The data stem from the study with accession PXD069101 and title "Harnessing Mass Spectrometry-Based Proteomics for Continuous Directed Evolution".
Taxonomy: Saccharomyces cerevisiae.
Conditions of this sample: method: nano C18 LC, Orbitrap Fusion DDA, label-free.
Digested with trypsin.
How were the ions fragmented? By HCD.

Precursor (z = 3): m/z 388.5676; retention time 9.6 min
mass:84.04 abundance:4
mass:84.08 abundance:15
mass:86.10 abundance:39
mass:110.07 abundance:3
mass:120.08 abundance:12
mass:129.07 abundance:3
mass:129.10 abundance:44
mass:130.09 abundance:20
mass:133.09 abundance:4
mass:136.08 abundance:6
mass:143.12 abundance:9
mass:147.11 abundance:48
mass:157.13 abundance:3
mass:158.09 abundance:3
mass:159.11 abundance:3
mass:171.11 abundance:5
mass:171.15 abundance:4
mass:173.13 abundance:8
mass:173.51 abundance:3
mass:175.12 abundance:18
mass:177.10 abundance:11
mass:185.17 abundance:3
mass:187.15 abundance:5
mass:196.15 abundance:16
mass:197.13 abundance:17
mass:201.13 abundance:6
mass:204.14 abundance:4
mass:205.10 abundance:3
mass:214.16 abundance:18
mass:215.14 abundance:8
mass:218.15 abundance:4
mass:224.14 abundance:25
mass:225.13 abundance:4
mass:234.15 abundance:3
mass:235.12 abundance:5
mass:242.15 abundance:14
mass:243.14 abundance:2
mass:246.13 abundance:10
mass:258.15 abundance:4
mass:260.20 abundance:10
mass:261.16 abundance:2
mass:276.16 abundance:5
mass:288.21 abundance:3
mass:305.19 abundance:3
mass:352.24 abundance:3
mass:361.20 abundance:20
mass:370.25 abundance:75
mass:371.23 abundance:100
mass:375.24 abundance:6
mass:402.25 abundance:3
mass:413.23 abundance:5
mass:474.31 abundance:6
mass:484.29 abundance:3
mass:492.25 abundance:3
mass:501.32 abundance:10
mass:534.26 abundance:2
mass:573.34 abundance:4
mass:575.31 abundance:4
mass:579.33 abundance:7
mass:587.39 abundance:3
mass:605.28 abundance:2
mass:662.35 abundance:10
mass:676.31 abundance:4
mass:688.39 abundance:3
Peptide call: KLQDKQIYK
Reliability: less likely, 35%
Other contenders: something unlisted (more likely than not, 65%)
Marked peaks: y1 = 147.11; y4 2+ = 276.16; b3 = 370.25; b4 2+ = 243.14; y1-H2O = 129.10; y1-NH3 = 130.09; b3-H2O = 352.24; Q-NH3 immonium = 84.04; K-NH3 immonium = 84.08; L/I immonium = 86.10; Y immonium = 136.08